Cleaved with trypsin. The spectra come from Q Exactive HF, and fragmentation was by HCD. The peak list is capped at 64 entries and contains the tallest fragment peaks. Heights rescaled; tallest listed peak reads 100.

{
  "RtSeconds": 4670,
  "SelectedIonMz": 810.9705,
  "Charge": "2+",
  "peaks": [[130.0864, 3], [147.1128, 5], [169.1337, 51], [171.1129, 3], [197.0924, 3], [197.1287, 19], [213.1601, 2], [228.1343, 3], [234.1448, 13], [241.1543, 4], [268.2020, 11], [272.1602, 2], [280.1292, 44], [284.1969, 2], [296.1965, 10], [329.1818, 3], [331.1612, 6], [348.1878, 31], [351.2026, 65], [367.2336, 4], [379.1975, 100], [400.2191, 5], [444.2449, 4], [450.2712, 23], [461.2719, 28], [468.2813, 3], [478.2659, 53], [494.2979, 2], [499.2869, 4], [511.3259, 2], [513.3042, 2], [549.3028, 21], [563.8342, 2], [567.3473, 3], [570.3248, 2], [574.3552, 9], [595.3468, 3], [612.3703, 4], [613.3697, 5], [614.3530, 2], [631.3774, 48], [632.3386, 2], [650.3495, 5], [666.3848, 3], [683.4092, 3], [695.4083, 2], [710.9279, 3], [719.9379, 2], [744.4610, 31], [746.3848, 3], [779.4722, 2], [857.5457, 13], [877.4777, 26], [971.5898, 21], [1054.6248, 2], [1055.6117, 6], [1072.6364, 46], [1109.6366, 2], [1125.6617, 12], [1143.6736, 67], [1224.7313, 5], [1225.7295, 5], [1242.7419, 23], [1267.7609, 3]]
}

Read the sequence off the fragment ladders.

The precursor sits at m/z 810.9705 with charge 2+, so the neutral mass is 1619.926 Da.

Here is the y series, read from the C-terminus and starting from water plus a proton (19.018):
y1 147.1128: +128.0950 = K
y2 234.1448: +87.0320 = S
y3 348.1878: +114.0430 = N
y4 461.2719: +113.0841 = L/I
y5 574.3552: +113.0833 = L/I
y6 631.3774: +57.0222 = G
y7 744.4610: +113.0836 = L/I
y8 857.5457: +113.0847 = L/I
y9 971.5898: +114.0441 = N
y10 1072.6364: +101.0466 = T
y11 1143.6736: +71.0372 = A
y12 1242.7419: +99.0683 = V
Last y ion to MH+: 378.19 = an unresolved gap

b fragments, read from the N-terminus, starting with one proton (1.007):
b ion 280.1292: +279.1219 = an unresolved gap
b ion 379.1975: +99.0683 = V
b ion 478.2659: +99.0684 = V
b ion 549.3028: +71.0369 = A
b ion 650.3495: +101.0467 = T
b ion 877.4777: +227.1282 = tentatively A + R, or L/I + N, or Q + V, order unknown

That gives <279.1219>VVATNLLGLLNSK; these steps do not settle the rest. L stands for leucine or isoleucine, which have the same mass.

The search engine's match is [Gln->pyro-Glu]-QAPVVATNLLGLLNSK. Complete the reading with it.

279.1219: [Gln->pyro-Glu]-QAP, 279.122 by calculation
Whole peptide: calculated 1619.925 Da, measured 1619.926.

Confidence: 99%
Ion assignments: 130.0864 (y1-NH3), 147.1128 (y1), 169.1337 (internal PV-CO), 171.1129 (internal VA), 197.1287 (internal PV), 228.1343 (internal NL), 234.1448 (y2), 272.1602 (internal VAT), 280.1292 (b3), 284.1969 (internal LLG), 296.1965 (internal PVV), 329.1818 (internal TNL), 331.1612 (y3-NH3), 348.1878 (y3), 351.2026 (a4), 367.2336 (internal APVV), 379.1975 (b4), 400.2191 (internal ATNL), 444.2449 (y4-NH3), 450.2712 (a5), 461.2719 (y4), 468.2813 (internal PVVAT), 478.2659 (b5), 549.3028 (b6), 574.3552 (y5), 613.3697 (y6-H2O), 614.3530 (y6-NH3), 631.3774 (y6), 632.3386 (b7-H2O), 650.3495 (b7), 710.9279 (y14-H2O^2+), 719.9379 (y14^2+), 744.4610 (y7), 746.3848 (b8-H2O), 857.5457 (y8), 877.4777 (b9), 971.5898 (y9), 1054.6248 (y10-H2O), 1055.6117 (y10-NH3), 1072.6364 (y10), 1125.6617 (y11-H2O), 1143.6736 (y11), 1224.7313 (y12-H2O), 1225.7295 (y12-H2O iso1), 1242.7419 (y12)